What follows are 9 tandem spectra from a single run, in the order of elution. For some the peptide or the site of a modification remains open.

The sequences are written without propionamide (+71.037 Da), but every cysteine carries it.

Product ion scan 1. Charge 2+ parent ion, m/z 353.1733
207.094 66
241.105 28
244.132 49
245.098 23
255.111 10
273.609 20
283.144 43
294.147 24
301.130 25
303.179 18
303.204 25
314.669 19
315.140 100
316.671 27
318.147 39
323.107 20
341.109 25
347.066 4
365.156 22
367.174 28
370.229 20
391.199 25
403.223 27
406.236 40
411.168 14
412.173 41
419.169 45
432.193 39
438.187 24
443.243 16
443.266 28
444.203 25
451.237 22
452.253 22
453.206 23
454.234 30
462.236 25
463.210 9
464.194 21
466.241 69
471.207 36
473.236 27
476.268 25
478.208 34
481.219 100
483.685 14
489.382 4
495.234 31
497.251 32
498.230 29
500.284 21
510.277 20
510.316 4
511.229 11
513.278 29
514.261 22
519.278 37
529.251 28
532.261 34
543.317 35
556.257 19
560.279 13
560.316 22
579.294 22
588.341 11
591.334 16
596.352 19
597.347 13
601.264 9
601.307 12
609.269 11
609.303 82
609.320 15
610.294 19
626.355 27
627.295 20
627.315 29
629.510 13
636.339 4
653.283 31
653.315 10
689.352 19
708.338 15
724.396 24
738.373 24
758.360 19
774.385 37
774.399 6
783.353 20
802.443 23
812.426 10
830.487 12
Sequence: not identified

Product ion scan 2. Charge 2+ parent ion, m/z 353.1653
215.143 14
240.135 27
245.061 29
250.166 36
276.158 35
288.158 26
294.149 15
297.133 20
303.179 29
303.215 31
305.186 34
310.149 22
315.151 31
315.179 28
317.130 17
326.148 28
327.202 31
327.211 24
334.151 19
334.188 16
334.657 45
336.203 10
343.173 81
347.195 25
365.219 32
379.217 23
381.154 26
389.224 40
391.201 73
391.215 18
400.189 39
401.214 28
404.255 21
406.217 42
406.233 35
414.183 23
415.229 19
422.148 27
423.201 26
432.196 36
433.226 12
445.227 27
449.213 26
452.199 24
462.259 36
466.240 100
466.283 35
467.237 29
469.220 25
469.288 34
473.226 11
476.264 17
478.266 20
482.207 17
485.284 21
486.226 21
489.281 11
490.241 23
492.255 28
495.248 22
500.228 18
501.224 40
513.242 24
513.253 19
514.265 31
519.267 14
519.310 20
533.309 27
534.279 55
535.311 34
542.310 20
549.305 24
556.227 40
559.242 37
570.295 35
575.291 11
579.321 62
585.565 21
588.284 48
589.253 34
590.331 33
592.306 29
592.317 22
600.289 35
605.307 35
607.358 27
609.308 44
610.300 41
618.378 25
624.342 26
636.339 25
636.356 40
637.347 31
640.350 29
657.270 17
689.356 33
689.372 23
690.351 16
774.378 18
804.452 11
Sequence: unassigned

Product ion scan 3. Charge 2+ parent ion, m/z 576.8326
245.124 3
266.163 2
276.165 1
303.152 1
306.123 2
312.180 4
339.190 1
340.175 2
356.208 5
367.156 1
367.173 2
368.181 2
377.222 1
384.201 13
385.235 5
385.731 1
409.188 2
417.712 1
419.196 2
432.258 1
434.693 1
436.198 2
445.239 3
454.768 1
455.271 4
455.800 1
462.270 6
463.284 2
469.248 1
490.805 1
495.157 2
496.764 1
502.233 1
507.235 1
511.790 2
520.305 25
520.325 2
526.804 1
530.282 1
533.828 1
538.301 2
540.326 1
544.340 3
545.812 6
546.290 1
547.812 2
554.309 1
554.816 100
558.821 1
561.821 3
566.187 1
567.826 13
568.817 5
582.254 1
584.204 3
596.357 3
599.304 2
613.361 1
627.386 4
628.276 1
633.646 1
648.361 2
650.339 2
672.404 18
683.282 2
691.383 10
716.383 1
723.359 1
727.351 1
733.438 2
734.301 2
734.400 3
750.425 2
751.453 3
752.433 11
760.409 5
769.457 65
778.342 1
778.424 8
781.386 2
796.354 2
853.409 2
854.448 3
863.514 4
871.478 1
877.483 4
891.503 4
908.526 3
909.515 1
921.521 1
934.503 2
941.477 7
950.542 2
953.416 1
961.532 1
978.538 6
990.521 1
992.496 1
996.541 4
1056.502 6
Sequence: no confident match

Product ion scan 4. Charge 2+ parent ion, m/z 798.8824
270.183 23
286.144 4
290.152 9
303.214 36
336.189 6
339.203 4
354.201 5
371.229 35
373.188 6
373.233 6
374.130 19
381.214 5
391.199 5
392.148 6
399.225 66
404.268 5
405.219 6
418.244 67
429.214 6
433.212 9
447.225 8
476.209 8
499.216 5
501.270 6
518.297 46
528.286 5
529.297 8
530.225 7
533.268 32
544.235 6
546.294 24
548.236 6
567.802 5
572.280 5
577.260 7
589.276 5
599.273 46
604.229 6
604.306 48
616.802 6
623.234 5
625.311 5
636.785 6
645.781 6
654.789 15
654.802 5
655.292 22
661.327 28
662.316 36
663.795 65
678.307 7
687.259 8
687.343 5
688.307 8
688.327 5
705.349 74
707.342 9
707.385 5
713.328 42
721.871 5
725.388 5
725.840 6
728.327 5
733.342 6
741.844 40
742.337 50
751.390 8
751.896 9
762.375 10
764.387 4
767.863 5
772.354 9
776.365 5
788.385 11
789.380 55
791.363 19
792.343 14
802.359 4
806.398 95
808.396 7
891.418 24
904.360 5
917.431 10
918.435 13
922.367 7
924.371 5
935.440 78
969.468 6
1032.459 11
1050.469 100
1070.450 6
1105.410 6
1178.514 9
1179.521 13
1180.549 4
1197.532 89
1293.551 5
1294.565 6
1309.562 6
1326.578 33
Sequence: LGVEFDETTADDRK at M+1, 0.90
Molecular formula: C67H106N18O27 | Theoretical neutral mass: 1594.7475 Da | Matched intensity: 73% | Bond coverage: 12 of 13
Identified fragments: y2 (303.214), y3 (418.244), y4 (533.268), y5 (604.306), y6 (705.349), y7 (806.398), y8 (935.440), y9 (1050.469), y10 (1197.532), y10^2+ (599.273), y11 (1326.578), y11^2+ (663.795), y12^2+ (713.328), y13^2+ (741.844), b3 (270.183), b4 (399.225), b5 (546.294), b6 (661.327), b8 (891.418), b11 (1178.514), b12 (1293.551), y6-H2O (687.343), y6-NH3 (688.327), y7-H2O (788.385), y8-H2O (917.431), y9-H2O (1032.459), y10-H2O (1179.521), y11-NH3 (1309.562), y11-H2O^2+ (654.789), y11-NH3^2+ (655.292), b4-H2O (381.214), b5-H2O (528.286), b7-H2O (772.354), a4 (371.229), a5 (518.297), prec-H2O^2+ (789.380), internal-EFD (392.148), y8-H2O isotope (918.435), b12 isotope (1294.565)

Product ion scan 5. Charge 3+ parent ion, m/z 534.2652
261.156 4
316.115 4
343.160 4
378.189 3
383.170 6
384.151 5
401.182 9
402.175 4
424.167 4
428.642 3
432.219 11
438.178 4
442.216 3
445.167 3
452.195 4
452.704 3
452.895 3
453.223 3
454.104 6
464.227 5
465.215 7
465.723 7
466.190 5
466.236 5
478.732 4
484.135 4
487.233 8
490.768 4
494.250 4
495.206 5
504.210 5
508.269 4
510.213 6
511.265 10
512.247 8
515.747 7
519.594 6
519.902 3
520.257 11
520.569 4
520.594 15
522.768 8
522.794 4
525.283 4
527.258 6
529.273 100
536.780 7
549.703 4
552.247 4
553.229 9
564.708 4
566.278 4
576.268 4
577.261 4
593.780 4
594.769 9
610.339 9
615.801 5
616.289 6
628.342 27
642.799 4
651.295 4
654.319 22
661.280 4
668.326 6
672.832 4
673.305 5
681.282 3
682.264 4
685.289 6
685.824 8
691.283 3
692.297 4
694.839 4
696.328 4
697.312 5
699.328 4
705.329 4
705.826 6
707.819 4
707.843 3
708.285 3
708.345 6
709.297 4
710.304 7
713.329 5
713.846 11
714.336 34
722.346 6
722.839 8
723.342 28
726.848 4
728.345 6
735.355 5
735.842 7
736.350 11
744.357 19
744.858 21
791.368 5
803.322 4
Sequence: no confident match

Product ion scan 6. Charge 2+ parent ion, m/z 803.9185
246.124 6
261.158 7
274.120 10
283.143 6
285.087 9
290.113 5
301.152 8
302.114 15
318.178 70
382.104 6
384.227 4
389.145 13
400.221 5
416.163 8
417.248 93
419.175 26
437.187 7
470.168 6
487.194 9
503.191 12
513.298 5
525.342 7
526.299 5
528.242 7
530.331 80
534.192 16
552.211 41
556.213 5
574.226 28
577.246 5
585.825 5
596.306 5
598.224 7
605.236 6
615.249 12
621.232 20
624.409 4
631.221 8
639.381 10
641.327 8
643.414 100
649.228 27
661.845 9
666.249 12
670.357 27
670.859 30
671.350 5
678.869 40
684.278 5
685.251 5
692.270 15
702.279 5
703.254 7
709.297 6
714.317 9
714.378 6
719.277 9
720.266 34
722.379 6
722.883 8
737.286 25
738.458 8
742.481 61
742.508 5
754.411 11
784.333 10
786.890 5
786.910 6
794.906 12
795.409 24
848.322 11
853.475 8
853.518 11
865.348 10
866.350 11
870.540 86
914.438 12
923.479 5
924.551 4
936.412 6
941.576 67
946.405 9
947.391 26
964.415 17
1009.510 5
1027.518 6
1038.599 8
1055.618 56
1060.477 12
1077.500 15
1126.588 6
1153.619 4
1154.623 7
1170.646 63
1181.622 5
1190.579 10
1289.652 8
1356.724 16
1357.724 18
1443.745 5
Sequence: unknown

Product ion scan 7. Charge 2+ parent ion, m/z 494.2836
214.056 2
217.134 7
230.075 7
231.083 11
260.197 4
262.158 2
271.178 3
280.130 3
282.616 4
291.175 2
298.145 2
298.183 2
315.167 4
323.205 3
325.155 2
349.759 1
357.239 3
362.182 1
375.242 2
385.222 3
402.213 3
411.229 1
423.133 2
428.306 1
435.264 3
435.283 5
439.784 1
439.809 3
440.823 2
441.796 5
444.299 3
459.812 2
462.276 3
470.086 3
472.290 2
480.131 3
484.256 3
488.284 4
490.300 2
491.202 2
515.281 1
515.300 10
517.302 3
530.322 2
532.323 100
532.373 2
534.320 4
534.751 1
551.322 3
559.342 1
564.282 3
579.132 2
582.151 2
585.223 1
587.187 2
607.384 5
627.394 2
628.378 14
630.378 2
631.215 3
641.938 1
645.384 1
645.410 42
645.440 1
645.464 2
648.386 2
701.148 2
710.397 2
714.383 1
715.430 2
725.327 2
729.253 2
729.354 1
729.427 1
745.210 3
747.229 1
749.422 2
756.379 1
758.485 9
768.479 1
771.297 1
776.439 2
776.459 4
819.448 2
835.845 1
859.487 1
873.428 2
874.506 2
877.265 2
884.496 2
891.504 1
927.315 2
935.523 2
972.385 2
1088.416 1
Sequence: no peptide assigned

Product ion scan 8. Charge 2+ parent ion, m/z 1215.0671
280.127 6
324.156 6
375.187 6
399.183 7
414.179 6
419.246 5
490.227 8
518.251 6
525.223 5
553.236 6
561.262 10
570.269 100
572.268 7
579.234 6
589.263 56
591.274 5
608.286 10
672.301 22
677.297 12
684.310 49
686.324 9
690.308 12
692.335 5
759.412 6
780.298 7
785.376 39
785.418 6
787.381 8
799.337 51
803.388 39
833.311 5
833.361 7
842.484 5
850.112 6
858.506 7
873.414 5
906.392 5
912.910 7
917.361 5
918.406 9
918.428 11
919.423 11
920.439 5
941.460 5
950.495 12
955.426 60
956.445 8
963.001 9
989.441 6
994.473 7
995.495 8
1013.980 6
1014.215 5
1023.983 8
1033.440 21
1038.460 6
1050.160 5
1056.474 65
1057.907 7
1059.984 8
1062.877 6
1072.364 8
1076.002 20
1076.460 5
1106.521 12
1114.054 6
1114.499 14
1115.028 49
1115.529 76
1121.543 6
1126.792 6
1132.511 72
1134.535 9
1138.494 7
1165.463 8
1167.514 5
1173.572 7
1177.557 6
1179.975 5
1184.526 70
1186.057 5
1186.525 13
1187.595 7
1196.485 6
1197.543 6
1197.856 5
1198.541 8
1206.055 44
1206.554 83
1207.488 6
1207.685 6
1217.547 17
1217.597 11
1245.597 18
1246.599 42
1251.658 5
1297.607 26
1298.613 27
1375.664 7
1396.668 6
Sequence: no confident match

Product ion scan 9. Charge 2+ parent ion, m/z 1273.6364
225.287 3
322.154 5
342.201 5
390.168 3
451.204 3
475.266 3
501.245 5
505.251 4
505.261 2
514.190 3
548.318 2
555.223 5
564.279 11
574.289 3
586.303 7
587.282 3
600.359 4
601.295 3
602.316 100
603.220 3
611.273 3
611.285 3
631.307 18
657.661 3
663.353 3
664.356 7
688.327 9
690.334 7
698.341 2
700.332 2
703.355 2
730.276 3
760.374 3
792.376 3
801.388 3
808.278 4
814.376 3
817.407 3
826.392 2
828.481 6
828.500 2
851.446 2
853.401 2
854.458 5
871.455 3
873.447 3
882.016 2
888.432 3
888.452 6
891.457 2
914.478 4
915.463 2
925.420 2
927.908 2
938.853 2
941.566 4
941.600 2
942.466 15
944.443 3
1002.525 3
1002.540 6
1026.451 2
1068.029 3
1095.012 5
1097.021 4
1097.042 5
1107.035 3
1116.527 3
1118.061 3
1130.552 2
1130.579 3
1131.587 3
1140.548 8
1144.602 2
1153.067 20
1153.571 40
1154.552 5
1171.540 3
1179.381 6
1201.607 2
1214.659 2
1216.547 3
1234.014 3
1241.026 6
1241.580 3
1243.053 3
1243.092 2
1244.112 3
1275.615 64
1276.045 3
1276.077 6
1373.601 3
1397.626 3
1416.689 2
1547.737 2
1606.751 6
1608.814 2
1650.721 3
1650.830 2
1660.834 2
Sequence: no reliable match

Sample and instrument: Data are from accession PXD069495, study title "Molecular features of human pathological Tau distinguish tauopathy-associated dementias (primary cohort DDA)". Taxonomy: Homo sapiens. Recorded for this sample: material: cerebral cortex; clinical group: chronic traumatic encephalopathy; extract: sarkosyl-insoluble fraction. Proteins were proteolysed with trypsin. Acquired on timsTOF Pro.